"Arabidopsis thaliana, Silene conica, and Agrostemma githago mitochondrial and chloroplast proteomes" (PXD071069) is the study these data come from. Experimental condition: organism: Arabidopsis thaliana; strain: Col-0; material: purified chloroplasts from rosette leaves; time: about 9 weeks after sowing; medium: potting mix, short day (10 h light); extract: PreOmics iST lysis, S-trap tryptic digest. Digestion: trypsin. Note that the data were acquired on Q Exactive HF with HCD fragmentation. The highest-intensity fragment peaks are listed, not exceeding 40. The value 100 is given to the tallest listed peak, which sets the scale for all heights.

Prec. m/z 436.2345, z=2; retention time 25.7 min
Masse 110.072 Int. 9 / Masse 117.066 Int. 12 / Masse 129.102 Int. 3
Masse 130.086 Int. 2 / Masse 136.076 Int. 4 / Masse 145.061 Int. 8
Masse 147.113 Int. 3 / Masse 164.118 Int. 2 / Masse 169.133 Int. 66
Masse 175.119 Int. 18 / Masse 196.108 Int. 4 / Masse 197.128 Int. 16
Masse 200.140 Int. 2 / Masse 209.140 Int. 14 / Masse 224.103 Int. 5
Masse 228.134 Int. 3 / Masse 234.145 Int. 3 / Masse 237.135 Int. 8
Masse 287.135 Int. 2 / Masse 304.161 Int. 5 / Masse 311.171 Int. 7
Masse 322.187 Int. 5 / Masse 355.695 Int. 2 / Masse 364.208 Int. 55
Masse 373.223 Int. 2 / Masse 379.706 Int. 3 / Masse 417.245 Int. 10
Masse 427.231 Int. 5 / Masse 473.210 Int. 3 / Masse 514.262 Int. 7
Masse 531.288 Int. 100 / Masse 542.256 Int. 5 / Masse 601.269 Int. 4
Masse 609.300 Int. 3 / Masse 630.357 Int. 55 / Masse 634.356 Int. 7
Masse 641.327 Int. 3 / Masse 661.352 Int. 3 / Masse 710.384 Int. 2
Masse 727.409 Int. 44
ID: GSPVNLER
Conf.: 99%
PTMs: none
Calculated mass: 870.4559 Da
Mass error: -1.7 ppm
Intensity explained: 82%
Bonds covered: 6 of 7
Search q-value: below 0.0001
Neutral mass: 870.454 Da
Residues the ladder does not order: G1-S2
Interpreted peaks: 117.066: a2+, 145.061: b2+, 169.133: PV-CO internal, 175.119: y1+, 197.128: PV internal, 200.140: NL-CO internal, 224.103: b3-H2O+, 228.134: NL internal, 287.135: y2-NH3+, 304.161: y2+, 311.171: PVN internal, 355.695: y6-NH3++, 364.208: y6++, 417.245: y3+, 427.231: precursor-H2O++, 514.262: y4-NH3+, 531.288: y4+, 630.357: y5+, 710.384: y6-NH3+, 727.409: y6+